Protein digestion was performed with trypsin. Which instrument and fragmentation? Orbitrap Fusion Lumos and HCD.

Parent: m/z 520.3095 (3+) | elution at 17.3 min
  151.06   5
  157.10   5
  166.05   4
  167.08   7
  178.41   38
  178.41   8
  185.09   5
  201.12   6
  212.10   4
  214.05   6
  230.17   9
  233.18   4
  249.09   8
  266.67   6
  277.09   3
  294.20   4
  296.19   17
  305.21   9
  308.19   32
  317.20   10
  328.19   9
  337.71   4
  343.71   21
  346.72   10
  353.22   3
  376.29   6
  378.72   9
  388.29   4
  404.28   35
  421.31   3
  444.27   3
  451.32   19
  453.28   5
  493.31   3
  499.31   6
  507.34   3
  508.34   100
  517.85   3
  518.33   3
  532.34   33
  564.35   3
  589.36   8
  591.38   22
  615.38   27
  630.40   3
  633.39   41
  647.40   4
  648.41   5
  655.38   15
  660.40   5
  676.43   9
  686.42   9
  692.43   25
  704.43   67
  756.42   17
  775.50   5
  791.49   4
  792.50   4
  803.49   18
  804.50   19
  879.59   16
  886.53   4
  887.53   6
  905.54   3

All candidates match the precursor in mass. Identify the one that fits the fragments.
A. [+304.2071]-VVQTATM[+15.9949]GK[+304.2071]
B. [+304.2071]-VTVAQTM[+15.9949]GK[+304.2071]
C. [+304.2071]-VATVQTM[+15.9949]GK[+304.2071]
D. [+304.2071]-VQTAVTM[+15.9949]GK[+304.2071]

Choice D, [+304.2071]-VQTAVTM[+15.9949]GK[+304.2071]. Count the b and y ions that match: 8 for A, 8 for B, 8 for C and 11 for D.

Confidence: high, 99%
Peak assignments: {"int. VT": 201.12, "int. TM[+15.9949]": 249.09, "y3-CH4SO(2+)": 296.19, "tag ion": 305.21, "y3(2+)": 328.19, "y4-CH4SO(2+)": 346.72, "a1": 376.29, "y4(2+)": 378.72, "b1": 404.28, "y1": 451.32, "y2": 508.34, "b2": 532.34, "y3-CH4SO": 591.38, "b3-H2O": 615.38, "b3": 633.39, "y3": 655.38, "a4": 676.43, "b4-H2O": 686.42, "y4-CH4SO": 692.43, "b4": 704.43, "y4": 756.42, "a5": 775.50, "y5-CH4SO": 791.49, "b5": 803.49, "b6-H2O": 886.53}